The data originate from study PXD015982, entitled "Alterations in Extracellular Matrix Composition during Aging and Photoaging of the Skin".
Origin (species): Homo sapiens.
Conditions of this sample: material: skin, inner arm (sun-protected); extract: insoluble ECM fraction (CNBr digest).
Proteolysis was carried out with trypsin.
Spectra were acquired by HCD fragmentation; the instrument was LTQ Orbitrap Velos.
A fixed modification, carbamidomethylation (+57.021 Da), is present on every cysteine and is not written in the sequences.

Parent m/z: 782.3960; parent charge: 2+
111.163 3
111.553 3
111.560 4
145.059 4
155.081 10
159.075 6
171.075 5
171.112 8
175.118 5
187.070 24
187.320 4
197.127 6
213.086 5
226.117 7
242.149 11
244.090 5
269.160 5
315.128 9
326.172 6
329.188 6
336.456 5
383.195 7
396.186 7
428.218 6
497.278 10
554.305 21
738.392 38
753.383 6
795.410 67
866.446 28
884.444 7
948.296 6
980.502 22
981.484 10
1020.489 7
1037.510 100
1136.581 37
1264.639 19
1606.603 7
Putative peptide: GEIGAVGNAGP(ox)AGPAGPR, probability 75%
Observed mass: 1562.777 Da
Peaks accounted for: y1 at 175.118; y3 at 329.188; y5 at 497.278; y6 at 554.305; y8 at 738.392; y9 at 795.410; y10 at 866.446; y11 at 980.502; y12 at 1037.510; y13 at 1136.581; y15 at 1264.639; b2 at 187.070; b5 at 428.218; y12-NH3 at 1020.489; a2 at 159.075; internal-GP at 155.081; internal-GP(ox) at 171.075; internal-IG at 171.112; internal-AGP at 226.117; internal-IGA at 242.149